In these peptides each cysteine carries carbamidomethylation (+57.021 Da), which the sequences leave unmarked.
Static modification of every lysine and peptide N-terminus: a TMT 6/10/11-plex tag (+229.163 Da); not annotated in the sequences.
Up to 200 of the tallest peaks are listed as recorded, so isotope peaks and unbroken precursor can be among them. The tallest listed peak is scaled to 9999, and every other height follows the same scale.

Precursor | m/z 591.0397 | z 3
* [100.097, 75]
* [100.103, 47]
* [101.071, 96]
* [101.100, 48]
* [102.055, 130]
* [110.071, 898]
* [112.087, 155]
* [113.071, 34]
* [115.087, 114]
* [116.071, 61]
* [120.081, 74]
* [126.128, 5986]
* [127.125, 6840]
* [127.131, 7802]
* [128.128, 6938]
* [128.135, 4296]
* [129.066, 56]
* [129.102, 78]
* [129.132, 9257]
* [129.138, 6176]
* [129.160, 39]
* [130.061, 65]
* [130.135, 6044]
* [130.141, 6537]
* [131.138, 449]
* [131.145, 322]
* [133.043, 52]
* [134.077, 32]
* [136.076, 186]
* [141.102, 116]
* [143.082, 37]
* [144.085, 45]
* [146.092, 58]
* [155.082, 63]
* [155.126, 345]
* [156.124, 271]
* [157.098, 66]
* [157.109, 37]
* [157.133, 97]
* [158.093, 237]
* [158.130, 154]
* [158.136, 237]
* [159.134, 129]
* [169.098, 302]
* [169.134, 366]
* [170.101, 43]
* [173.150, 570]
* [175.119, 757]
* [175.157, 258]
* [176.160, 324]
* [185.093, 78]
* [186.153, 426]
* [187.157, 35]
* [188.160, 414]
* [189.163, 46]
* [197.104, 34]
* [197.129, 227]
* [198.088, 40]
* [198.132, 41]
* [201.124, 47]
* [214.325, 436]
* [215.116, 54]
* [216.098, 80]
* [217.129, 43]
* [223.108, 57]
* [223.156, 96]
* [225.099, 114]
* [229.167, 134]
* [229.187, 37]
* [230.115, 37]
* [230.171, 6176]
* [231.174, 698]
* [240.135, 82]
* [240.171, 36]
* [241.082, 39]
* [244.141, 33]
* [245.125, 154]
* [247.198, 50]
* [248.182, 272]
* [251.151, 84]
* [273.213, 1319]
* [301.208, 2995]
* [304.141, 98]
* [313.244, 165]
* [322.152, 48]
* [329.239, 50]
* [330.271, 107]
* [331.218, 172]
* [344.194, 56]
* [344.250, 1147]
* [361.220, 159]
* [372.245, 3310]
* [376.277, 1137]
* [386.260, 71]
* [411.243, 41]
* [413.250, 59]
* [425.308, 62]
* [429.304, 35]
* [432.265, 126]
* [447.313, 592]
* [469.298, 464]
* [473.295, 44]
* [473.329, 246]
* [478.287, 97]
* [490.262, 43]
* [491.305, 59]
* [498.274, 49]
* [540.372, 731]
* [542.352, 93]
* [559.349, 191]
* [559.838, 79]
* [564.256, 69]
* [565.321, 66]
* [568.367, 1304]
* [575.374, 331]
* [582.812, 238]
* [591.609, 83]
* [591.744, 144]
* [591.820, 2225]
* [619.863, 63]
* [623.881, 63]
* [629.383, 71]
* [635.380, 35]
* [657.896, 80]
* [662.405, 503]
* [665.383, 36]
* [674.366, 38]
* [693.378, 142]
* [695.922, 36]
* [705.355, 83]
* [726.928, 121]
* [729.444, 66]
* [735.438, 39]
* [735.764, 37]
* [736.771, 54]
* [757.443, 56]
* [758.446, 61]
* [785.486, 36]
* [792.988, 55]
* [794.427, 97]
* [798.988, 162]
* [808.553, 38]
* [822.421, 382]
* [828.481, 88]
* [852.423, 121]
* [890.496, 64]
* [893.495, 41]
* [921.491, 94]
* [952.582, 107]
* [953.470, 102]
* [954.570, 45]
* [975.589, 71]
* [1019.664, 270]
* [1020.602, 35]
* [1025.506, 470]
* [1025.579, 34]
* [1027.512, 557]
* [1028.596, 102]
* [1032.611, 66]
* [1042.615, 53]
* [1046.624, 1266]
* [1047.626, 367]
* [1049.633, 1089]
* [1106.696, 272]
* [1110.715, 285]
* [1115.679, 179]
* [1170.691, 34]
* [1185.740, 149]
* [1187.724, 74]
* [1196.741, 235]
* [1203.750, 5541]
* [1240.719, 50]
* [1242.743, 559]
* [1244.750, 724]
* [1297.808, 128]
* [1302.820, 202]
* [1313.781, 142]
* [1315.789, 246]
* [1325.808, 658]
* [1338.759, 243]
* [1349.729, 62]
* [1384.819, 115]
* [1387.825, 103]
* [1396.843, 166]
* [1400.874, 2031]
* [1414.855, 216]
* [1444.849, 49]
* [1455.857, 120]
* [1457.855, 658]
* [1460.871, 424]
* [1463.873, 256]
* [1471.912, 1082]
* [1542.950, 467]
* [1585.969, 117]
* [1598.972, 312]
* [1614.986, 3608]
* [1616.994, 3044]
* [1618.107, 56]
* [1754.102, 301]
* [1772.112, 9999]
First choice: AAPVPSKSQAK, probability 99%
Elemental formula: C71[13C]12H142N17[15N]3O21 | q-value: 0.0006 | Protein match: Inactive tyrosine-protein kinase PRAG1 (PRAG1, Q86YV5) | Observed mass: 1770.097 Da
Assigned peaks: 376.277: y(1) | 447.313: y(2) | 575.374: y(3) | 662.405: y(4) | 1019.664: y(5) | 1106.696: y(6) | 1203.750: y(7) | 1302.820: y(8) | 301.208: b(1) | 372.245: b(2) | 469.298: b(3) | 568.367: b(4) | 1196.741: b(8) | 429.304: y(2)-18 | 1185.740: y(7)-18 | 273.213: a(1) | 344.250: a(2) | 540.372: a(4) | 542.352: internal PSK | 629.383: internal PSKS | 757.443: internal PSKSQ | 828.481: internal PSKSQA | 101.071: imm(Q) | 230.171: tag ion | 126.128: reporter ion | 127.125: reporter ion | 127.131: reporter ion | 128.128: reporter ion | 128.135: reporter ion | 129.132: reporter ion | 129.138: reporter ion | 130.135: reporter ion | 130.141: reporter ion | 131.138: reporter ion | 131.145: reporter ion | 231.174: tag ion M+1

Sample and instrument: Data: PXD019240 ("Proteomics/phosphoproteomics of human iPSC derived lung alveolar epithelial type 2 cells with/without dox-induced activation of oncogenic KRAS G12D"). The origin of the sample is Homo sapiens. Recorded for this sample: strain: iPSC line with NKX2-1 GFP and SFTPC tdTomato reporters; material: iPSC-derived alveolar epithelial type 2 cells; genotype: doxycycline-inducible KRAS G12D in AAVS1; extract: whole proteome; tmt mix: doxycycline vs vehicle. Enzyme: trypsin. Instrument: Q Exactive HF-X. Charge deconvolution was applied to those fragments whose charge was readable.